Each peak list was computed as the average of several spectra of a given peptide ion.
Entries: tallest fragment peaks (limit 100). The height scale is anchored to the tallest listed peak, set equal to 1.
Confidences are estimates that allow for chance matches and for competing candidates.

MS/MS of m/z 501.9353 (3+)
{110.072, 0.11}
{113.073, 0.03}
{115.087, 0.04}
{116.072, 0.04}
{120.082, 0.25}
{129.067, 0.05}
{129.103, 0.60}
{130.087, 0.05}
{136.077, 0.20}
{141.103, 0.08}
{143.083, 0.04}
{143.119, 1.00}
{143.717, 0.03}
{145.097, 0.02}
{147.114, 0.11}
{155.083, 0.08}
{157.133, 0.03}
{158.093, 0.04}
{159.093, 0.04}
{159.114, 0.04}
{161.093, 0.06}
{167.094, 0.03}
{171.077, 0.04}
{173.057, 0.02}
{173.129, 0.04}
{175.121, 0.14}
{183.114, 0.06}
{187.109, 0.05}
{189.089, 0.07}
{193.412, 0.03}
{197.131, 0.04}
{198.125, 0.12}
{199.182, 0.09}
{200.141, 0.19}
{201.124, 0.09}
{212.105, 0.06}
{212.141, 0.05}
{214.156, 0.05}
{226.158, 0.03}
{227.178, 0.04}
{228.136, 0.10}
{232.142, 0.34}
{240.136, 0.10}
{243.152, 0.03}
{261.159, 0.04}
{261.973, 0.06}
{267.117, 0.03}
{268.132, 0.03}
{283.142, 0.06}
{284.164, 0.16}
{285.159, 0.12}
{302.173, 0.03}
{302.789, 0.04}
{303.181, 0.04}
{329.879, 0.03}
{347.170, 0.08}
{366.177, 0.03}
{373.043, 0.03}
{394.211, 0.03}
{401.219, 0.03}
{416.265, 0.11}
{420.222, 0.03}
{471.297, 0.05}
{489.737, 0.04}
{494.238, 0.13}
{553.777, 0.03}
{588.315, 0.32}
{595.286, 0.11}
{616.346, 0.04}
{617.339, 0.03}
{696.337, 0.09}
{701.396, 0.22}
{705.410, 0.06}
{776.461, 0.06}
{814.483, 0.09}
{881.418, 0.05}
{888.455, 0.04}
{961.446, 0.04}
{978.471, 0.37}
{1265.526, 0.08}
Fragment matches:
175.12: y(1) +R
232.14: y(2) +G
347.17: y(3) +D
494.24: y(4) +F
595.29: y(5) +T
696.34: y(6) +T
881.42: y(8) +GQ
978.47: y(9) +P
489.74: y(9) 2+
285.16: b(2) +[Carbamidomethyl]-LN
158.09: y(1)-NH3
961.45: y(9)-NH3
268.13: b(2)-NH3
143.12: a(1)
283.14: int(PGQ)
120.08: imm F
Putative peptide: [Carbamidomethyl]-LNIKPGQTTFDGR (firm)
PTMs: carbamidomethylation on the N-terminus
Matched intensity: 38%
Protein match: NADH-quinone oxidoreductase subunit E (nuoE, P0AFD1)
Protein positions: 113-125
Species: Escherichia coli
Order not shown by the fragments: L1-N2, I3-K4, G6-Q7

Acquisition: The sample under study is from Escherichia coli. Fragmentation method: HCD.